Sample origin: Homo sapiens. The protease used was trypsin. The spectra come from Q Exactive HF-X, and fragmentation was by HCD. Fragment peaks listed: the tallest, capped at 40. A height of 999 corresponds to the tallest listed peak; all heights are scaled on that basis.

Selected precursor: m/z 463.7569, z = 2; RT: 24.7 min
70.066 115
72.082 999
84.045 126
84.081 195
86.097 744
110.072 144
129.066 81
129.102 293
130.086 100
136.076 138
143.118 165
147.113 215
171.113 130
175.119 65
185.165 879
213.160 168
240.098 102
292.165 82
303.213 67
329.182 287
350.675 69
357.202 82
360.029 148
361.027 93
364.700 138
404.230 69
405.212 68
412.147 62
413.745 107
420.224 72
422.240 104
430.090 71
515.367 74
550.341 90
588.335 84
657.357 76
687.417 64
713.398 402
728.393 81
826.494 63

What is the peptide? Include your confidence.
[Gln->pyro-Glu]-QQGDLVRK
Probability correct: 99%
Runners-up: -

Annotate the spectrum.
72.082 = immonium V, 84.045 = a1, 84.081 = immonium K-NH3, 86.097 = immonium L/I, 129.102 = y1-H2O, 130.086 = y1-NH3, 147.113 = y1, 240.098 = b2, 303.213 = y2, 412.147 = b4, 515.367 = y4, 687.417 = y6

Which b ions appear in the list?
b2 and b4.

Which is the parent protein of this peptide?
Glycine--tRNA ligase (GARS1, P41250), residues 73 to 80.

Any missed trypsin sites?
Number missed: 1, directly after R7.